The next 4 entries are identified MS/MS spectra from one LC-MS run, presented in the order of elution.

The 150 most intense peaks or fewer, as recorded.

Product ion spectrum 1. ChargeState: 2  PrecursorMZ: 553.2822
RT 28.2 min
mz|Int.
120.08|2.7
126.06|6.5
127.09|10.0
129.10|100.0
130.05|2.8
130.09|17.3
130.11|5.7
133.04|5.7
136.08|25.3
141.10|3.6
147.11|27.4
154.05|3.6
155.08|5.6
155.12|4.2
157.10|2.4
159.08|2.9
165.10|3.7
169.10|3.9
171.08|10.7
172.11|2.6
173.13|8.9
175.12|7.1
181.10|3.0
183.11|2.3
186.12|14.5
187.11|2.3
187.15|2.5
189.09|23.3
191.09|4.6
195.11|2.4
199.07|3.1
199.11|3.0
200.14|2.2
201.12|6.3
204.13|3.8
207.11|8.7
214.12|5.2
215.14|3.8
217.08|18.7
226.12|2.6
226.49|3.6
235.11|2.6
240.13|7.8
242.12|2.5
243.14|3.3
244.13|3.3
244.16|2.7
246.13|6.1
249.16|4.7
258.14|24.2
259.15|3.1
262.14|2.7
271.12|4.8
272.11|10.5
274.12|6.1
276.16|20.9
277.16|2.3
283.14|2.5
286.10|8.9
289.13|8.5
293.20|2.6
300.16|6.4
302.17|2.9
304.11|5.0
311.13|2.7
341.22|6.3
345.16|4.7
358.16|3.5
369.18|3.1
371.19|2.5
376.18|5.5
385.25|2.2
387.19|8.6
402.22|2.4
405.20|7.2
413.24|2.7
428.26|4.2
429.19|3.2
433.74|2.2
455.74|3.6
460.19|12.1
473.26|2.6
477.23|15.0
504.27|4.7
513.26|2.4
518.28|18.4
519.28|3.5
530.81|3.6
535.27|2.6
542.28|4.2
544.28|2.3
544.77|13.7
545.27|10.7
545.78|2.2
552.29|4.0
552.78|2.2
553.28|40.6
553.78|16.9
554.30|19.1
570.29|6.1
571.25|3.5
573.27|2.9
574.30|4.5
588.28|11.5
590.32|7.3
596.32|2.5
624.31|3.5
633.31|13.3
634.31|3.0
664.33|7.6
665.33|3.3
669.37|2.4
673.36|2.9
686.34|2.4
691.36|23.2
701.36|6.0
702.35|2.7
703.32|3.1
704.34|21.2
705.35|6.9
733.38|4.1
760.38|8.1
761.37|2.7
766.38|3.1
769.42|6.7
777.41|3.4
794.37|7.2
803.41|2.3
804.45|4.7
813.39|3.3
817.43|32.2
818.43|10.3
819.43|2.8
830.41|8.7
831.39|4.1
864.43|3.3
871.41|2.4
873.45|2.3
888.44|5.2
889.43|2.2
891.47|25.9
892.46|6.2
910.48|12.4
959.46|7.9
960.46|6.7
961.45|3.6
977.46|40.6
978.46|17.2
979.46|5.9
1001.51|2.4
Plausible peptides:
1) KC[+57.0215]LADLEEK - 0.99
Peak assignments:
129.10  y1-H2O
130.09  y1-NH3
130.11  y1-H2O M+1
133.04  C(cam) immonium
147.11  y1
258.14  y2-H2O
259.15  y2-H2O M+1
271.12  b2-H2O
272.11  b2-NH3
276.16  y2
277.16  y2 M+1
289.13  b2
300.16  LAD internal
345.16  C[+57.0215]LA internal
358.16  DLE internal
387.19  y3-H2O
402.22  b3
405.20  y3
413.24  LADL internal
460.19  C[+57.0215]LAD internal
473.26  b4
518.28  y4
544.28  prec-H2O++
544.77  prec-NH3++
553.28  prec++
553.78  prec++ M+1
571.25  b5-NH3
588.28  b5
633.31  y5
634.31  y5 M+1
686.34  y6-H2O
701.36  b6
704.34  y6
705.35  y6 M+1
813.39  b7-NH3
817.43  y7
818.43  y7 M+1
819.43  y7 M+2
830.41  b7
959.46  b8
960.46  b8 M+1
977.46  y8
978.46  y8 M+1
979.46  y8 M+2

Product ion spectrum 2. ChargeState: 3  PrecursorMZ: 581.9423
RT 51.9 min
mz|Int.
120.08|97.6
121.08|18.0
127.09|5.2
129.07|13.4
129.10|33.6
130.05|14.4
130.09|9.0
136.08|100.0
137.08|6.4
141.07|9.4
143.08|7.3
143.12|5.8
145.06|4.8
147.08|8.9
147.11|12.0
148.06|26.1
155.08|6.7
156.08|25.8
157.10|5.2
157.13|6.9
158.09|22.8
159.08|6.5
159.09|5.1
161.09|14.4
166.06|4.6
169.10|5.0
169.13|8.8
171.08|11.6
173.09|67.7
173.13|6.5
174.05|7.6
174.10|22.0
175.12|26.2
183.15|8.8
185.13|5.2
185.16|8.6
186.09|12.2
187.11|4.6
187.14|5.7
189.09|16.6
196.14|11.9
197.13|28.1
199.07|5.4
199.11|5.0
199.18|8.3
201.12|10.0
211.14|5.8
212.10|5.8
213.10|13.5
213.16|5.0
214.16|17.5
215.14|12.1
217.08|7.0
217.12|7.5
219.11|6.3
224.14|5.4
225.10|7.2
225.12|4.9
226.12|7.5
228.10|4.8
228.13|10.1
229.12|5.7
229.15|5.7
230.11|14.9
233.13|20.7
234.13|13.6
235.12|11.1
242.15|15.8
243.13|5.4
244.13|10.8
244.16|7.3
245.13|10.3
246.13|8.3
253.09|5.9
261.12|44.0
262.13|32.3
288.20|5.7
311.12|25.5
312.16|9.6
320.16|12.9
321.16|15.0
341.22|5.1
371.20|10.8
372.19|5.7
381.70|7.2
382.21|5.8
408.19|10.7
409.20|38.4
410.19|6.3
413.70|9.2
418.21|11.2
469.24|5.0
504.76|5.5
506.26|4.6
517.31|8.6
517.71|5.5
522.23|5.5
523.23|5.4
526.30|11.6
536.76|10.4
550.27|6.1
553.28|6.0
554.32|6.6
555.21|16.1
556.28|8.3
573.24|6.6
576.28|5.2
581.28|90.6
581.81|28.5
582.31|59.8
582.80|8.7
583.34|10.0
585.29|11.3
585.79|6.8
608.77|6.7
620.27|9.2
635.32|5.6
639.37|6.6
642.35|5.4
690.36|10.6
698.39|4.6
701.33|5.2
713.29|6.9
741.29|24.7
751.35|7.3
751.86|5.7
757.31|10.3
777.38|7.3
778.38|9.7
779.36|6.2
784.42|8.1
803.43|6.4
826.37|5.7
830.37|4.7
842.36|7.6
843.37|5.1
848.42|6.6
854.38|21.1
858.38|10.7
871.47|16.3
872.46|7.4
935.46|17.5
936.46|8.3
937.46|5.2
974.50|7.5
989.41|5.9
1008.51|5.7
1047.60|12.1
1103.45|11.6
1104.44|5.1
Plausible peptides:
1) NATGALLNMTHSDENR - 0.90
Peak assignments:
158.09  a2
175.12  y1
186.09  b2
418.21  y3
576.28  prec-NH3+++
608.77  y10++
620.27  y5
757.31  y6
858.38  y7
989.41  y8
1103.45  y9

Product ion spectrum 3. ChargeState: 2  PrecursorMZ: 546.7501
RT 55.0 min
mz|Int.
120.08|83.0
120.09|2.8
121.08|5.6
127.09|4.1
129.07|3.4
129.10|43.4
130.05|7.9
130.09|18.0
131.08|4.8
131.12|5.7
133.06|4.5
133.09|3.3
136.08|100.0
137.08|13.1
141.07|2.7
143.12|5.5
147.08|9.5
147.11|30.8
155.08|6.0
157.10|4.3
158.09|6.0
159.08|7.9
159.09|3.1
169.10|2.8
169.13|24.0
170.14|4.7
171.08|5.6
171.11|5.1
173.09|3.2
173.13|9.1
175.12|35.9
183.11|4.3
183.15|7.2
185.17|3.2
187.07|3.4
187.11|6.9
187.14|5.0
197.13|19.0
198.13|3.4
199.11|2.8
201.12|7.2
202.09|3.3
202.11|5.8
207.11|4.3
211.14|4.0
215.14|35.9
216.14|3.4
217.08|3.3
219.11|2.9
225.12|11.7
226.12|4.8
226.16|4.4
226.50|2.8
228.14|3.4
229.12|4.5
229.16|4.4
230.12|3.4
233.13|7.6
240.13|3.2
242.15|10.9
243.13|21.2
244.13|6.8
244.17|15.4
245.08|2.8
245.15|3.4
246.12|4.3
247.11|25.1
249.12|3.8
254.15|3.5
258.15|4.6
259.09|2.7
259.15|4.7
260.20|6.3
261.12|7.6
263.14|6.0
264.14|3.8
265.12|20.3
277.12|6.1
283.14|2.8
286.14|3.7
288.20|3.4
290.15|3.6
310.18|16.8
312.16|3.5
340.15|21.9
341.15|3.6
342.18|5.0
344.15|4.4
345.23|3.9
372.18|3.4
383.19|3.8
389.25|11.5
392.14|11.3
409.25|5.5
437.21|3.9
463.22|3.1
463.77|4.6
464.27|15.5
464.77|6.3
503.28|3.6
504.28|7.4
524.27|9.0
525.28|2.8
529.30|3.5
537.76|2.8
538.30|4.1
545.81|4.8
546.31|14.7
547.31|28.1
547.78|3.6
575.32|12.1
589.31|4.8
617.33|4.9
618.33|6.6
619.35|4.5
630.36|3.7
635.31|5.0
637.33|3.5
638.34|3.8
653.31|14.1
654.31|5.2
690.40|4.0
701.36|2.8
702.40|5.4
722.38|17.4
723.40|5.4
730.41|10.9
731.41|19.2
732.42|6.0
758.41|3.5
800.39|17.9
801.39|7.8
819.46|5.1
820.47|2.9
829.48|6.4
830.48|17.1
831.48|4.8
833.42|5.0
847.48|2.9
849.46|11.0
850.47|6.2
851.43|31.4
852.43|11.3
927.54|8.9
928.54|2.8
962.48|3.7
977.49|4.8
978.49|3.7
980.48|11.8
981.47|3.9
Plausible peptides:
1) EYFEDVYK - 0.99
Peak assignments:
120.08  F immonium
121.08  F immonium M+1
129.10  y1-H2O
130.09  y1-NH3
136.08  Y immonium
137.08  Y immonium M+1
147.11  y1
265.12  a2
310.18  y2
344.15  EDV internal
392.14  FED internal
409.25  y3
524.27  y4
525.28  y4 M+1
635.31  y5-H2O
653.31  y5
800.39  y6
801.39  y6 M+1
Probably co-isolated: YPVLNNLEK [z=2] - b2 261.12, y4 503.28, y5 617.33, y6 730.41, y7 829.48

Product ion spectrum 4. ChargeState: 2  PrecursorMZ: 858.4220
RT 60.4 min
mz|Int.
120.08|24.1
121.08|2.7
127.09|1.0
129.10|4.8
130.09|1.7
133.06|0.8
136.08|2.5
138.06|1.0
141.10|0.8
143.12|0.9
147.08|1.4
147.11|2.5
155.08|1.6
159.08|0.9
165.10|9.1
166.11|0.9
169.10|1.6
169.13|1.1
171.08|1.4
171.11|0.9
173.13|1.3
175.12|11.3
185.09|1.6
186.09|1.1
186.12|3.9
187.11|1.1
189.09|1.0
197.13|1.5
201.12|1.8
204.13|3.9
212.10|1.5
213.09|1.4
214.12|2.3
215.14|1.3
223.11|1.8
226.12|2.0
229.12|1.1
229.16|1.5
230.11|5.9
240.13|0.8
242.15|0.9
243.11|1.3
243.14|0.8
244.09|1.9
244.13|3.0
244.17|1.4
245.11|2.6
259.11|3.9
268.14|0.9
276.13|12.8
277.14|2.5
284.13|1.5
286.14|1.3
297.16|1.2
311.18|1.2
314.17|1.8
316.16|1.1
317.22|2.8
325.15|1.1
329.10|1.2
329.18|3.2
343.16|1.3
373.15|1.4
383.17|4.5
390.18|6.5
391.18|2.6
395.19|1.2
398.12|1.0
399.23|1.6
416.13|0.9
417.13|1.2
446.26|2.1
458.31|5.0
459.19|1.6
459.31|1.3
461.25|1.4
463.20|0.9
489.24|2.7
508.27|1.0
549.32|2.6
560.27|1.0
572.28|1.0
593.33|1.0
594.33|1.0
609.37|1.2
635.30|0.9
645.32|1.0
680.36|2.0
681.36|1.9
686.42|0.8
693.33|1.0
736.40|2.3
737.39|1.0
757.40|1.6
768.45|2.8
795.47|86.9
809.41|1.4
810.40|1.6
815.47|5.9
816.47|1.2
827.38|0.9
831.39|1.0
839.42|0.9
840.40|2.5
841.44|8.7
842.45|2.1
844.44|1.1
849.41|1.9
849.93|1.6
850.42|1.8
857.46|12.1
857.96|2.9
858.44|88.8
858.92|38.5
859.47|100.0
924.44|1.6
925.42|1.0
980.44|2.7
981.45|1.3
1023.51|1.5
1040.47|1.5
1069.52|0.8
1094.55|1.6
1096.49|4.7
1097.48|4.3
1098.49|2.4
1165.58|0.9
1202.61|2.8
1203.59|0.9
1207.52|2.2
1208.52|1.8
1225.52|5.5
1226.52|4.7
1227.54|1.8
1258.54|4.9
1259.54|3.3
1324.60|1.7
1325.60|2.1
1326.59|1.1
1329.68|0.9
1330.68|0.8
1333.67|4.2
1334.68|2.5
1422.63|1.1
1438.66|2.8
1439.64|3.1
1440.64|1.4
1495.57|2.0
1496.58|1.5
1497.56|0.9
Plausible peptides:
1) [-17.0265]-QRDPAAAATDYDIAVR - 0.90
Peak assignments:
136.08  Y immonium
175.12  y1
268.14  b2
383.17  b3
458.31  y4
459.31  y4 M+1
463.20  b4-NH3
693.33  b7
736.40  y6
980.44  b10
981.45  b10 M+1
1023.51  y9
1094.55  y10
1165.58  y11
1258.54  b12
1259.54  b12 M+1
1333.67  y13
1334.68  y13 M+1
Probably co-isolated: FQNVEGDDESFELGK [z=2] - y1 147.11, y2 204.13, b2 276.13, y3 317.22, b3 390.18, y4 446.26, y5 593.33, y6 680.36, y7 809.41, y8 924.44, y10 1096.49, y11 1225.52

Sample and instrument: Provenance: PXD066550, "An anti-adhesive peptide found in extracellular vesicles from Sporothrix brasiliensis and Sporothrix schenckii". Species sampled: Sporothrix sp. The proteins underwent trypsin digestion. Instrument: Orbitrap Exploris 480 (fragmentation by HCD).